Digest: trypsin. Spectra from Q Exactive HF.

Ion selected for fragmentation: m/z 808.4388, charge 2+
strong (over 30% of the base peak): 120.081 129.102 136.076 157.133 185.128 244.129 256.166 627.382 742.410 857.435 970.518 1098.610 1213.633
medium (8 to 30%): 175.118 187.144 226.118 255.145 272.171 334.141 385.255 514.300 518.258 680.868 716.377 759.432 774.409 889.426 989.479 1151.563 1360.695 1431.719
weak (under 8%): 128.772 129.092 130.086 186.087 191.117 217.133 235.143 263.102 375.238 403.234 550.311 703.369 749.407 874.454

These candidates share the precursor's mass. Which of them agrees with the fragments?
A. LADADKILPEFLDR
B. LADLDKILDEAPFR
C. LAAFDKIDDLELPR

C = LAAFDKIDDLELPR.

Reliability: very strong
Labelled peaks:
970.518 → y8
857.435 → y7
185.128 → b2
1213.633 → y10
1098.610 → y9
256.166 → b3
627.382 → y5
120.081 → imm F
742.410 → y6
157.133 → a2
244.129 → int. DK
385.255 → y3
272.171 → y2
1431.719 → y12
989.479 → b9
1360.695 → y11
716.377 → y12++
255.145 → y2-NH3
334.141 → int. AFD
680.868 → y11++
175.118 → y1
518.258 → b5
759.432 → b7
514.300 → y4
874.454 → b8
263.102 → int. FD
375.238 → a4
403.234 → b4